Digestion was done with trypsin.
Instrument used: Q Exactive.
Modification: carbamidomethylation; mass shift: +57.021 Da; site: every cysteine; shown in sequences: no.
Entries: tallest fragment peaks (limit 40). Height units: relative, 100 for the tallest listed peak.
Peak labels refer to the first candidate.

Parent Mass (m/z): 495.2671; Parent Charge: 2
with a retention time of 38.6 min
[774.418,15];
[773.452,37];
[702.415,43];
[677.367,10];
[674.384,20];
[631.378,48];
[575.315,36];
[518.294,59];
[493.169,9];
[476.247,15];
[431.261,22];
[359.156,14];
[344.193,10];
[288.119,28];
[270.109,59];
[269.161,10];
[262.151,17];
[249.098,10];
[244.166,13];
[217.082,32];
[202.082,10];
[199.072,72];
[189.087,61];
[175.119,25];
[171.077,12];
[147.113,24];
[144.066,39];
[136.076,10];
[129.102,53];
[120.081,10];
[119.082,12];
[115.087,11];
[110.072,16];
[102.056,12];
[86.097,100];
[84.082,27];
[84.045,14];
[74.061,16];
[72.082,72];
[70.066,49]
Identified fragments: 86.097 (immonium L/I) | 199.072 (b2-18) | 189.087 (a2) | 270.109 (b3-18) | 518.294 (y6) | 129.102 (y1-18) | 631.378 (y7) | 702.415 (y8) | 773.452 (y9) | 217.082 (b2) | 288.119 (b3) | 84.082 (immonium K-17) | 147.113 (y1) | 431.261 (y5) | 74.061 (immonium T) | 359.156 (b4) | 202.082 (internal SGG)
Match: DTAALSGGGLK
Certainty: 0.99
Monoisotopic mass: 988.5189 Da | Order not fixed by the main ion series: D1-T2, G7-L10